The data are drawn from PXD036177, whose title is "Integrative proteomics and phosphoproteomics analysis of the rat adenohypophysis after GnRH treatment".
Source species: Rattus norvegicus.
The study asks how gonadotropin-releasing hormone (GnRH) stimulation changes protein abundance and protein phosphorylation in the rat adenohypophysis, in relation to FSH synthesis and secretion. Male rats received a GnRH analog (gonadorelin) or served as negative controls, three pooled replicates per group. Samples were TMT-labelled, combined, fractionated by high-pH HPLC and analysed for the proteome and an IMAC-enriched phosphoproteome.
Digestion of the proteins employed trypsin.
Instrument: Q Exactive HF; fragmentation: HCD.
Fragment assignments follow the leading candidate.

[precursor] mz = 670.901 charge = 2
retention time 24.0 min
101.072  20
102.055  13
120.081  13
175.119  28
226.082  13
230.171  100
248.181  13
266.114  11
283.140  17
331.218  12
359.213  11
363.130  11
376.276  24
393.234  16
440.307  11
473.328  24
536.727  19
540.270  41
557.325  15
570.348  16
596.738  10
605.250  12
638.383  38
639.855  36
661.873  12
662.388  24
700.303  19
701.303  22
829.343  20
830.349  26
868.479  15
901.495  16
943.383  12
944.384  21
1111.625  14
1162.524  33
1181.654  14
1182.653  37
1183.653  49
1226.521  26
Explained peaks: 376.276 y1; 473.328 y2; 901.495 y6; 440.307 b2; 868.479 b6; 570.348 y3-NH3; 662.388 prec-NH3++; 101.072 immonium Q; 102.055 immonium E; 230.171 whole tag
ID: (+229.16)-PLGQENPK(+229.16) (confidence 0.50) / anything else (confidence 0.50)
Measured neutral mass: 1339.787 Da